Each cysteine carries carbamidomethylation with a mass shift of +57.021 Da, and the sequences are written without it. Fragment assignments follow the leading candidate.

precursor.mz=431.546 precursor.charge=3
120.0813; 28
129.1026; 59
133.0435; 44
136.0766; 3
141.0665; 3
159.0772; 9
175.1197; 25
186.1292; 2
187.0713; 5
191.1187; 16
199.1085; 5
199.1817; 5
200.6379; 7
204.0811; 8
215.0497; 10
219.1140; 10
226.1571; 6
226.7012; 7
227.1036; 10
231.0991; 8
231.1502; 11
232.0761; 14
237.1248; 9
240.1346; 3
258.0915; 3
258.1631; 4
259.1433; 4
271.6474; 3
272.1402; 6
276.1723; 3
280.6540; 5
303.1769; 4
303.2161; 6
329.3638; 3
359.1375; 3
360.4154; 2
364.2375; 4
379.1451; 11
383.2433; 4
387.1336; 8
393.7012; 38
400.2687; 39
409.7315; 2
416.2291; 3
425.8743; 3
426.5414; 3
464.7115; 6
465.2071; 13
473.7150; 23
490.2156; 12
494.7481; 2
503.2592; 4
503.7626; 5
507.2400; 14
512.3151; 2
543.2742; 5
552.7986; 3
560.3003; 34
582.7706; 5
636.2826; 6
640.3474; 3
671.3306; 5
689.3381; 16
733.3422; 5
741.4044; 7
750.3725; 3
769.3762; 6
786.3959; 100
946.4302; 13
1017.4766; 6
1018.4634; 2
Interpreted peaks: 120.0813 imm F | 133.0435 imm C(cam) | 175.1197 y1 | 191.1187 int(FA-CO) | 199.1085 int(PE-CO) | 200.6379 y3(2+) | 204.0811 int(AC-CO) | 219.1140 int(FA) | 226.1571 int(PK) | 227.1036 int(PE) | 232.0761 int(AC) | 258.0915 int(CP) | 258.1631 b2-H2O | 259.1433 b2-NH3 | 272.1402 y4-NH3(2+) | 276.1723 b2 | 280.6540 y4(2+) | 303.2161 y2 | 379.1451 int(FAC) | 383.2433 y3-NH3 | 387.1336 int(CPE) | 393.7012 y6(2+) | 400.2687 y3 | 425.8743 parent-NH3(3+) | 464.7115 y7-H2O(2+) | 465.2071 y7-NH3(2+) | 473.7150 y7(2+) | 490.2156 b4-NH3 | 507.2400 b4 | 543.2742 y4-NH3 | 560.3003 y4 | 582.7706 y9(2+) | 671.3306 y5-H2O | 689.3381 y5 | 733.3422 b6 | 769.3762 y6-NH3 | 786.3959 y6 | 946.4302 y7
Hits:
1. KFACPECPKR (99%)
Modified residues: only the fixed ones
Calculated mass: 1291.6165 Da
Bonds covered: 9 of 9
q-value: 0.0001
Protein: Transcription factor Sp1 (SP1, P08047)
Protein positions: 685-694
Species: Homo sapiens
Measured neutral mass: 1291.616 Da

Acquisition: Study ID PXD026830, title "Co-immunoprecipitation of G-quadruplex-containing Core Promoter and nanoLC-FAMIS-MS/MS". The sample is from Homo sapiens. The sample: strain: HEK293T; material: nuclear extract; extract: pull-down with biotinylated G4-containing core promoter DNA; treatment: vehicle (DMSO). For digestion, trypsin was used. MS2 spectra: HCD, acquired on Orbitrap Exploris 480.